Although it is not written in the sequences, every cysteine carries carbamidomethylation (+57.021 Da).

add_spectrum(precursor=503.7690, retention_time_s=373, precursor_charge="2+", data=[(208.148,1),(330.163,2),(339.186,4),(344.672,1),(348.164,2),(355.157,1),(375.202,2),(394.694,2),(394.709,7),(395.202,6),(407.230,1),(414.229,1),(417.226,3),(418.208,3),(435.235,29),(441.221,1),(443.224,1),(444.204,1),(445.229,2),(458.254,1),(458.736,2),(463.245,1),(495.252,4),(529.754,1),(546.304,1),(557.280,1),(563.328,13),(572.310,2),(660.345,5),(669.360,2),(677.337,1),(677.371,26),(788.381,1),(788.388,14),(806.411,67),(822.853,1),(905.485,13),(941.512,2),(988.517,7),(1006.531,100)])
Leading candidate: TVENKPYR
Confidence in the match: firm
Mods: none
Explained intensity: 86%
Protein: beta-N-acetylhexosaminidase (Amuc_1032, B2UQX3)
Residues: 486-493
Protein's organism: Akkermansia muciniphila
Precursor neutral mass: 1005.523 Da
Stretches of unproven order: Y7-R8
Identified fragments: {"330.16": "b3", "339.19": "y5 2+", "394.71": "y6-H2O 2+", "395.20": "y6-NH3 2+", "417.23": "y3-H2O", "418.21": "y3-NH3", "435.24": "y3", "444.20": "b4", "495.25": "p-NH3 2+", "546.30": "y4-NH3", "563.33": "y4", "572.31": "b5", "660.35": "y5-NH3", "669.36": "b6", "677.37": "y5", "806.41": "y6", "905.49": "y7", "1006.53": "p"}

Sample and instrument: Biological source: Akkermansia muciniphila ATCC BAA-835. Cleaved with trypsin. The mass spectrometer used for acquisition was timsTOF Pro.